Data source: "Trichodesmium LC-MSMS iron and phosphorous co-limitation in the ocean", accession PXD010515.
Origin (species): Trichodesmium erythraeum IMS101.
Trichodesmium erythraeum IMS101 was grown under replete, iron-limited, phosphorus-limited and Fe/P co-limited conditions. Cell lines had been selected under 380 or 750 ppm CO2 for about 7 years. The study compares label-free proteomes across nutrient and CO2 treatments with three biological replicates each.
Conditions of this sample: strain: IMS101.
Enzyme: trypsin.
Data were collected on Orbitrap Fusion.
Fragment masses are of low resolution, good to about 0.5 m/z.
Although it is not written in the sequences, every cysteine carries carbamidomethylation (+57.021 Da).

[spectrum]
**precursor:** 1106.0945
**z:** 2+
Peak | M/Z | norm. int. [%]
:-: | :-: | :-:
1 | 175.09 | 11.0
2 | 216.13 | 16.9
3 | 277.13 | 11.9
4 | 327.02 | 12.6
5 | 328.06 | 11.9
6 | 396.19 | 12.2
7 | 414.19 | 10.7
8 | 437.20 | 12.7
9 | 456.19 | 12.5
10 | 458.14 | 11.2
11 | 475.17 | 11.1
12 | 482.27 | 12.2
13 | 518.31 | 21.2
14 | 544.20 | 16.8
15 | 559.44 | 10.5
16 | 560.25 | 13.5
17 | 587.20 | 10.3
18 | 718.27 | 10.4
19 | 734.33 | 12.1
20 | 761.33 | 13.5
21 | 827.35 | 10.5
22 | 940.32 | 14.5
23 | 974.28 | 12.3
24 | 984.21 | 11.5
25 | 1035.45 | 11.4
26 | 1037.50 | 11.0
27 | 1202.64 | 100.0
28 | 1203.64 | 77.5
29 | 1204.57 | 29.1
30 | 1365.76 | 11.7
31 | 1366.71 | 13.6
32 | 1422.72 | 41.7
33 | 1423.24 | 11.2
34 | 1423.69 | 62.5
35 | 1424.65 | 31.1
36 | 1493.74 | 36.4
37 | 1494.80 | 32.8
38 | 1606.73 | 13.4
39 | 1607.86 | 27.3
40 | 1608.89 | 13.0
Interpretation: NTEFLLAGYPALNVLLYGSR (good, 90%)
Mass error: +0.4 ppm; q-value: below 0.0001; Protein match: AAA+ ATPase domain-containing protein (Tery_4062, Q10XF0); Protein's organism: Trichodesmium erythraeum; Order not shown by the fragments: N1-T2, E3-L5, P10-L16, Y17-S19
Interpreted peaks: 175.09 is y_1+, 216.13 is b_2+, 327.02 is b_3-H2O+, 475.17 is b_4-NH3+, 482.27 is y_4+, 587.20 is b_5-H2O+, 718.27 is b_6+, 761.33 is a_7+, 1202.64 is y_11+, 1203.64 is y_11+ 13C, 1365.76 is y_12+, 1422.72 is y_13+, 1493.74 is y_14+, 1494.80 is y_14+ 13C, 1606.73 is y_15+